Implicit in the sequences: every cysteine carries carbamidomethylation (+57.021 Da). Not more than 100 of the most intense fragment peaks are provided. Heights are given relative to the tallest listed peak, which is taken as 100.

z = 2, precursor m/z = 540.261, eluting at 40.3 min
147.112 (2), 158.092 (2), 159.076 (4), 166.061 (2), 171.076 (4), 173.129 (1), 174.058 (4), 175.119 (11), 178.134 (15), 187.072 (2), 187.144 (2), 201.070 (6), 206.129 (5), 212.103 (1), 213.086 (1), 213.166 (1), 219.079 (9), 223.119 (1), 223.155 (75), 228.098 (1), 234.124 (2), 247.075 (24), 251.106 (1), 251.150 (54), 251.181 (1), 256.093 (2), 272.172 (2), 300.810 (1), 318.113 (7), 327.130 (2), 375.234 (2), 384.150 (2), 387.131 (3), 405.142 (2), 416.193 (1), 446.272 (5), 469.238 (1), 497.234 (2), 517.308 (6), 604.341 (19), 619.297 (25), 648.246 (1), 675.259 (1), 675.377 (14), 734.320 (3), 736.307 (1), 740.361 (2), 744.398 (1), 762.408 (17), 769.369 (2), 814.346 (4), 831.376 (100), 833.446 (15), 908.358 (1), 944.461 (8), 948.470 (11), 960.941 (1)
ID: MDASASAATVR [high]
Mods: none
Molecular formula: C42H74N14O17S
Matched intensity: 30%
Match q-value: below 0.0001
Taxon: Rattus norvegicus
Precursor neutral mass: 1078.507 Da
Marked peaks: 158.092 -> y(1)-17, 175.119 -> y(1), 219.079 -> a(2), 247.075 -> b(2), 318.113 -> b(3), 375.234 -> y(3), 387.131 -> b(4)-18, 405.142 -> b(4), 446.272 -> y(4), 517.308 -> y(5), 604.341 -> y(6), 675.377 -> y(7), 744.398 -> y(8)-18, 762.408 -> y(8), 833.446 -> y(9), 948.470 -> y(10)

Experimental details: In terms of species, the sample is from Rattus norvegicus. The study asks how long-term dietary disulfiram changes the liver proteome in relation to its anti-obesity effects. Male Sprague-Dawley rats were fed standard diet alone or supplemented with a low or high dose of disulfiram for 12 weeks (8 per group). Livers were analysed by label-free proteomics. Sample conditions: strain: Sprague-Dawley; material: liver; treatment: disulfiram; dose: 100 mg/kg body weight; medium: standard diet; time: 12 weeks. Digestion enzyme: trypsin. For these measurements the instrument was Q Exactive and fragmentation was done by HCD.